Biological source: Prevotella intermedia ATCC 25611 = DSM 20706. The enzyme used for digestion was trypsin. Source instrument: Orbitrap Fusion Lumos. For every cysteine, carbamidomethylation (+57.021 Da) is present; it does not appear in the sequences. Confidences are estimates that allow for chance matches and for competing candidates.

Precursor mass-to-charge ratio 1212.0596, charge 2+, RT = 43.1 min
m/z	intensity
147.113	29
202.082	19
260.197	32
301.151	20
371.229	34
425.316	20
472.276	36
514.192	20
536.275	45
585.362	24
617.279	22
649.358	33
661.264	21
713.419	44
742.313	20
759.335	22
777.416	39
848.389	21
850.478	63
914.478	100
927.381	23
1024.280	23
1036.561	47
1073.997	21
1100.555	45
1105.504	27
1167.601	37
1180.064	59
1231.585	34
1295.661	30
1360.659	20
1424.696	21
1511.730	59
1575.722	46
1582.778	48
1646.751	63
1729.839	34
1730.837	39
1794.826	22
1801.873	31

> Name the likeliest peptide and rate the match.
  VNSGGGSAFASEQMWHQIM[+15.9949]ELK, confident, 99%

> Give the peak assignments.
147.113 = y1, 202.082 = int(NS), 260.197 = y2, 301.151 = b3, 371.229 = y3-H2O, 472.276 = y4-CH4SO, 536.275 = y4, 585.362 = y5-CH4SO, 649.358 = y5, 713.419 = y6-CH4SO, 759.335 = b9-H2O, 777.416 = y6, 848.389 = b10, 850.478 = y7-CH4SO, 914.478 = y7, 1036.561 = y8-CH4SO, 1100.555 = y8, 1105.504 = y20 2+, 1167.601 = y9-CH4SO, 1180.064 = p-CH4SO 2+, 1231.585 = y9, 1295.661 = y10-CH4SO, 1424.696 = y11-CH4SO, 1511.730 = y12-CH4SO, 1575.722 = y12, 1646.751 = y13, 1729.839 = y14-CH4SO, 1730.837 = y14-CH4SO 13C

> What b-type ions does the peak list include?
b3 and b10.